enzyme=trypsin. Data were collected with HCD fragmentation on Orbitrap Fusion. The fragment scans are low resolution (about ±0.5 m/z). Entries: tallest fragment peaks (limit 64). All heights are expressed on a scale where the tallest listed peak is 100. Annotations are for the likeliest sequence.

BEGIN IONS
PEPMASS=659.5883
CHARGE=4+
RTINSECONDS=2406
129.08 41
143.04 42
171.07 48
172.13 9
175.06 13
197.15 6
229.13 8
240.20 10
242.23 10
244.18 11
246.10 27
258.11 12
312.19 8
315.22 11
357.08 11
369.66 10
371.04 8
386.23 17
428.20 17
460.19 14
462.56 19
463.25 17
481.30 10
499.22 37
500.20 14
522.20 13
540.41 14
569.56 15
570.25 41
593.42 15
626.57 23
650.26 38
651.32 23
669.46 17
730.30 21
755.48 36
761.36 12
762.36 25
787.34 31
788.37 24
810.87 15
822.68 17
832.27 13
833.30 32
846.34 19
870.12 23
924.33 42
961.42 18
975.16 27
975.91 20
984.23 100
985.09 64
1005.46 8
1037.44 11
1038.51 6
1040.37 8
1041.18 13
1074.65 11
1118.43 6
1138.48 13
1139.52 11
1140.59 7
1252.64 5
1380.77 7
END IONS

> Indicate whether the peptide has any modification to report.
No, none.

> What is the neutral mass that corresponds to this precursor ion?
(m/z − 1.00728) × 4 = 2634.324 Da.

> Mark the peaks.
984.23: y17++; 171.07: b2+; 924.33: y8+; 143.04: a2+; 570.25: y10++; 755.48: y13++; 787.34: y7+; 246.10: y2+; 975.16: y17-H2O++; 870.12: y15++; 626.57: y11++; 730.30: y6+; 846.34: y23+++; 428.20: b5+; 669.46: b7+; 822.68: y22+++; 1138.48: y10+; 175.06: y1+; 522.20: y4+; 1139.52: y10+ M+1; 1037.44: y9+; 242.23: b3+; 229.13: y2-NH3+; 1040.37: y18++; 1380.77: y12+; 1038.51: y9+ M+1

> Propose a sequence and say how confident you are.
VAAGEKIPMTQEEITLHGHAFEAR
P(correct): 99%

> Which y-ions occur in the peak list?
y1, y2, y4, y6, y7, y8, y9, y10, y11, y12, y13, y15, y17, y18, y22 and y23.

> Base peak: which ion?
m/z 984.23 is labelled y17++, which refers to the last 17 residues (PMTQEEITLHGHAFEAR), charge 2+.

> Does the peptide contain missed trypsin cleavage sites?
n = 1; after K6.

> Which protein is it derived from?
Methylcrotonoyl-CoA carboxylase subunit alpha, mitochondrial (mccc1.S, Q6GMB7), residues 356 to 379; it is shared, with other genes numbering 1.